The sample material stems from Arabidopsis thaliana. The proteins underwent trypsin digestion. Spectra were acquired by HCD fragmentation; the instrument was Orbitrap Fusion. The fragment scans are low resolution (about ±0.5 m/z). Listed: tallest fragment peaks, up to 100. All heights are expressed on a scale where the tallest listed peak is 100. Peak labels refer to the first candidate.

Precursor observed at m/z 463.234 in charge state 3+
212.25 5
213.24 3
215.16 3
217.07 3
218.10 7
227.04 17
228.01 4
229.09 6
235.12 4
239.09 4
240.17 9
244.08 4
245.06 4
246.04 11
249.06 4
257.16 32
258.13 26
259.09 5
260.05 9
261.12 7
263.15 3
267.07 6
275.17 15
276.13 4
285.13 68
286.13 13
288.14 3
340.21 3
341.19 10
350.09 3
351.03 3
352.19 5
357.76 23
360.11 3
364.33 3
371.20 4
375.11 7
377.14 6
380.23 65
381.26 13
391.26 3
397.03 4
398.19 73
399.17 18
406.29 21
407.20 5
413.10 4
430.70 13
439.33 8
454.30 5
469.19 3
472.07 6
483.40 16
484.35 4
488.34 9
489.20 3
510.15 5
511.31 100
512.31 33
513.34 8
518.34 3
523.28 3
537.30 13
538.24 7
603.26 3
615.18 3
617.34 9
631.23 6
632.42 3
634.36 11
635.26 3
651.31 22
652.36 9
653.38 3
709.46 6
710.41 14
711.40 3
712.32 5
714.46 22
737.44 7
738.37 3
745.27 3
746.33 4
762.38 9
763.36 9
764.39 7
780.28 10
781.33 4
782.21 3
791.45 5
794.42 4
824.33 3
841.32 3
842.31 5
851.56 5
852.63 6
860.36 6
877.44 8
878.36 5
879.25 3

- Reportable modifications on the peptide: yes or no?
  No, none.

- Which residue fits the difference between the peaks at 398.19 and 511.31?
  gap=113.12; residue=leucine or isoleucine (L/I); residue mass=113.08

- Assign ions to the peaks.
  b4 at 511.31 | b3 at 398.19 | b2 at 285.13 | b3-H2O at 380.23 | b4 isotope at 512.31 | a2 or y2-H2O at 257.16 | y5 at 651.31 | y3 at 406.29 | b3 isotope at 399.17 | y2 at 275.17 | y4 at 537.30 | b3-H2O isotope at 381.26 | y6 at 780.28 | y5 isotope at 652.36 | y7^2 at 439.33 | y7 at 877.44 | b6 at 737.44 | y7 isotope at 878.36 | y3 isotope at 407.20 | y6 isotope at 781.33 | b6 isotope at 738.37

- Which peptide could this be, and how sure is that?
  HFILPENMMQK
Probability: 0.99
Competing matches: none

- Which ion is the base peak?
  The ion b4 accounts for m/z 511.31: the first 4 residues (HFIL), charge 1+.

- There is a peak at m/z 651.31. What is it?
  Peak m/z 651.31 -> y5: the last 5 residues (NMMQK), charge 1+.

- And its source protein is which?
  Uncharacterized protein (At5g28740, A0A178ULT4), residues 770 to 780; the same sequence is also encoded elsewhere (other genes: 3).

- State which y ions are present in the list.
  y2, y3, y4, y5, y6 and y7.